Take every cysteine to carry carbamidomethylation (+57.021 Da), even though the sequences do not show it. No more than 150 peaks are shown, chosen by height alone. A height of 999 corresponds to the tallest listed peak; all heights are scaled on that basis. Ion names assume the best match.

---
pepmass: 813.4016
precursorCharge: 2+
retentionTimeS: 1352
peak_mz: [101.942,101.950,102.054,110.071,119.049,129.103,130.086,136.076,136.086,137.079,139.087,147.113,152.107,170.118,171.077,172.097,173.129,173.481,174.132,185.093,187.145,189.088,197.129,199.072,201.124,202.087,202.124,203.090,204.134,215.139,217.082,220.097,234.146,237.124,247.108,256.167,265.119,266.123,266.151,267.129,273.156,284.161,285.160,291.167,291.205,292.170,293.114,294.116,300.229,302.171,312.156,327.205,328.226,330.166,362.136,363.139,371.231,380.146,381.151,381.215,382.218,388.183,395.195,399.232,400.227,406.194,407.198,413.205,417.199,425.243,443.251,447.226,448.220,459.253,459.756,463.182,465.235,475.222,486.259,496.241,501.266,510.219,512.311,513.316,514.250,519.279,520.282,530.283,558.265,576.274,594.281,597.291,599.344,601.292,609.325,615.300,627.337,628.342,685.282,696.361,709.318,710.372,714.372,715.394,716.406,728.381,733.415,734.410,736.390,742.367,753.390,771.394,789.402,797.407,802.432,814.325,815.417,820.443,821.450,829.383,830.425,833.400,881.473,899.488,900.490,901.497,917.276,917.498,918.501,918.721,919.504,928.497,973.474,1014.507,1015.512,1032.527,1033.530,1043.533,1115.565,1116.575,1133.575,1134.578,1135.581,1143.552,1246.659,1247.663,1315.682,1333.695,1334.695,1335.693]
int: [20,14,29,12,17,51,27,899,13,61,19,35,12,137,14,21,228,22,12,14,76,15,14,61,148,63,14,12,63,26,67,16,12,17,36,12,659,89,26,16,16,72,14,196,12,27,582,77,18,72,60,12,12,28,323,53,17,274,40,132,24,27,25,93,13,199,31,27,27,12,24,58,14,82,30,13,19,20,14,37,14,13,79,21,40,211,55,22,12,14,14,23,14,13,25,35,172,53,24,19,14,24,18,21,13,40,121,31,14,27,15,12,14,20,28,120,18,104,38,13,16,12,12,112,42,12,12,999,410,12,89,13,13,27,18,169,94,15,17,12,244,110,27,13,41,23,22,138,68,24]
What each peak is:
y1	147.113
y2	204.134
y3	291.167
y4	406.194
y5	519.279
y6	733.415
y7	820.443
y8	917.498
y8^2	459.253
y9	1032.527
y10	1133.575
y11	1246.659
y12	1333.695
b2	293.114
b3	380.146
b5	594.281
y1-18	129.103
y1-17	130.086
y3-18	273.156
y4-18	388.183
y5-18	501.266
y6-18	715.394
y7-18	802.432
y8-18	899.488
y9-18	1014.507
y10-18	1115.565
y12-18	1315.682
b3-18	362.136
b4-18	475.222
b5-18	576.274
a2	265.119
internal SL-28	173.129
internal PS	185.093
internal LT-28	187.145
internal ES-28	189.088
internal LT-18	197.129
internal ES-18	199.072
internal SL	201.124
internal LT	215.139
internal ES	217.082
internal SK[hydroxyisobutyryl]-18	284.161
internal K[hydroxyisobutyryl]L-28	300.229
internal SK[hydroxyisobutyryl]	302.171
internal ESL-18	312.156
internal K[hydroxyisobutyryl]L	328.226
internal ESL	330.166
internal SLTD	417.199
internal K[hydroxyisobutyryl]LD	443.251
internal PSK[hydroxyisobutyryl]L	512.311
internal DPSK[hydroxyisobutyryl]	514.250
internal SK[hydroxyisobutyryl]LD	530.283
internal PSK[hydroxyisobutyryl]LD	627.337
internal PSK[hydroxyisobutyryl]LDS	714.372
immonium E	102.054
immonium Y	136.076
immonium Y M+1	137.079
internal SL-28 M+1	174.132
a2 M+1	266.123
y3 M+1	292.170
b2 M+1	294.116
b3-18 M+1	363.139
b3 M+1	381.151
y4 M+1	407.198
y8^2 M+1	459.756
internal PSK[hydroxyisobutyryl]L M+1	513.316
y5 M+1	520.282
internal PSK[hydroxyisobutyryl]LD M+1	628.342
y7 M+1	821.450
y8-18 M+1	900.490
y8-18 M+2	901.497
y8 M+1	918.501
y8 M+2	919.504
y9-18 M+1	1015.512
y9 M+1	1033.530
y10-18 M+1	1116.575
y10 M+1	1134.578
y10 M+2	1135.581
y11 M+1	1247.663
y12 M+1	1334.695
y12 M+2	1335.693
Sequences that fit:
#1 YESLTDPSK[hydroxyisobutyryl]LDSGK - fairly confident, 90%
PTMs: hydroxyisobutyrylation on K9
Mass error: +3.4 ppm
Share of listed intensity explained: 83%
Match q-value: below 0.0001

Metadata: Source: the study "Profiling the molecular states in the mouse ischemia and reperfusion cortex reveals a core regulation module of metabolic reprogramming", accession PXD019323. Sample: Mus musculus. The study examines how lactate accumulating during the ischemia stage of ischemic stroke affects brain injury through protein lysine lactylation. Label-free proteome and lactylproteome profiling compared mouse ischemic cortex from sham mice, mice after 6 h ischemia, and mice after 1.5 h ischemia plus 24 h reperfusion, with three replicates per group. Digestion protease: trypsin. Fragmentation by HCD; spectra measured on Q Exactive Plus.